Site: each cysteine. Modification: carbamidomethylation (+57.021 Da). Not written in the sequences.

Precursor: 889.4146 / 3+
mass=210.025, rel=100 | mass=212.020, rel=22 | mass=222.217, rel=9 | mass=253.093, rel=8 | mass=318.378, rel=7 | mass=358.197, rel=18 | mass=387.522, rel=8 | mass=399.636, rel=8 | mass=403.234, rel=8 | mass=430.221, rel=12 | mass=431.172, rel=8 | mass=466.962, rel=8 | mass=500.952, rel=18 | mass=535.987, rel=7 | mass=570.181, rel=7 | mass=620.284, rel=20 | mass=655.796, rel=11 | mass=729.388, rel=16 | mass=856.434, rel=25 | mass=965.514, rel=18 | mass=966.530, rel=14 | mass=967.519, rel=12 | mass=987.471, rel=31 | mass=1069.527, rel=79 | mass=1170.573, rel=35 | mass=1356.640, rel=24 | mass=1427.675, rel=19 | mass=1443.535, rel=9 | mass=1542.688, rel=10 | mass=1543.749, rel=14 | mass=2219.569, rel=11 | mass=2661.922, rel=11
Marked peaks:
1069.527 y9
1170.573 y10
987.471 b9
856.434 b8
1356.640 y12
620.284 b11^2+
1427.675 y13
729.388 y6
430.221 b4
655.796 b12^2+
1542.688 y14
253.093 HD internal
403.234 y3
Call: RAAMPISEMHDAGETPENPTQLDR
P(correct): 90%
Molecular formula: C109H176N34O40S2
Calculated mass: 2665.2224 Da
Bonds covered: 10 of 23
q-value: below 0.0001
Species: Leishmania tarentolae
Observed mass: 2665.222 Da

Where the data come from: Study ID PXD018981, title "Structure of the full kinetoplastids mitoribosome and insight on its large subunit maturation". The study covers Leishmania tarentolae and Trypanosoma cruzi cruzi. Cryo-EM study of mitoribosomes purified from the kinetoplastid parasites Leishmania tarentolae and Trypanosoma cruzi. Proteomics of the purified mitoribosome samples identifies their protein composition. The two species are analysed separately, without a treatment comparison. Proteins were subjected to digestion with trypsin. MS/MS on Q Exactive, fragmentation by HCD.